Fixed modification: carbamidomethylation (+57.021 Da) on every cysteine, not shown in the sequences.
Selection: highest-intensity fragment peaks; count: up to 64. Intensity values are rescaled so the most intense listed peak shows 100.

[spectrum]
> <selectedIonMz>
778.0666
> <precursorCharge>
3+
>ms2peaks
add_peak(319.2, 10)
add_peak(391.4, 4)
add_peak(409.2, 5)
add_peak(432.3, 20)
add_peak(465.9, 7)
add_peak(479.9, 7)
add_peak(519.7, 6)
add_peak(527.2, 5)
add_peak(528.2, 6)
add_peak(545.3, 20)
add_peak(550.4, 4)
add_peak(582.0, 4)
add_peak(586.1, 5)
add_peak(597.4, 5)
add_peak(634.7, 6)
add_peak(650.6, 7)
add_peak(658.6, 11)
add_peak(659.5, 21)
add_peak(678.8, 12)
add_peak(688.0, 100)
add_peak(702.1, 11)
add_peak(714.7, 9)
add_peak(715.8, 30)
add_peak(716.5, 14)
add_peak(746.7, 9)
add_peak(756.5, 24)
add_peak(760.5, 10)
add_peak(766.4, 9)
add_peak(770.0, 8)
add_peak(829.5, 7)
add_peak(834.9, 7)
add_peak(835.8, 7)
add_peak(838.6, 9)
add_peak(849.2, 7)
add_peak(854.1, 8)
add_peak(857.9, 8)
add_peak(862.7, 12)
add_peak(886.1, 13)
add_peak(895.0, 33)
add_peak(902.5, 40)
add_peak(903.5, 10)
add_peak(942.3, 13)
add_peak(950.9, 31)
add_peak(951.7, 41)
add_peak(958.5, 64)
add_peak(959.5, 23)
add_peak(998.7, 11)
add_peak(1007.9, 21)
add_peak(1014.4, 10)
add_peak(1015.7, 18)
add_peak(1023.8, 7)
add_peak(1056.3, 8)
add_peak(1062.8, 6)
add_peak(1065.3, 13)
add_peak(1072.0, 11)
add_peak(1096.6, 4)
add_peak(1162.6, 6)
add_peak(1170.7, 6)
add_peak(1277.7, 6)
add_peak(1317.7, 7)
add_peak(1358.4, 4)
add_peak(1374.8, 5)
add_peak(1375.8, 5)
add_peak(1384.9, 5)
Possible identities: {"YLSHPFNVPDFLEDLLIDGK": "near certain, 99%"}
Modifications: none
Chemical formula: C110H162N24O32
Mass error: -0.3 ppm
Share of listed intensity explained: 60%
Backbone bonds with an ion: 10 of 19
Measured neutral mass: 2331.178 Da
Residues the ladder does not order: Y1-V8, E13-D14, G19-K20
What each peak is: 319.2 (y3) | 432.3 (y4) | 479.9 (b8^2) | 545.3 (y5) | 582.0 (y10^2) | 658.6 (y6) | 659.5 (b11^2) | 688.0 (y12^2) | 715.8 (b12^2) | 756.5 (y7-NH3) | 902.5 (y8) | 903.5 (y8 iso1) | 950.9 (b16^2) | 958.5 (b8) | 959.5 (b8 iso1) | 998.7 (b17-H2O^2) | 1007.9 (b17^2) | 1015.7 (y9) | 1056.3 (b18-H2O^2) | 1065.3 (b18^2) | 1162.6 (y10) | 1170.7 (b10) | 1277.7 (y11) | 1317.7 (b11) | 1374.8 (y12) | 1375.8 (y12 iso1)

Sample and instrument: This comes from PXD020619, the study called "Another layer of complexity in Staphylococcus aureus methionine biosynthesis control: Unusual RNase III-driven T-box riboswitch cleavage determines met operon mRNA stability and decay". Biological source: Staphylococcus aureus subsp. aureus str. Newman. Recorded for this sample: strain: Newman; material: cells; medium: chemically defined medium without methionine; treatment: methionine addition after methionine deprivation; dose: 10 mM methionine. Proteins were subjected to digestion with trypsin. Fragment tolerance: 0.5 m/z.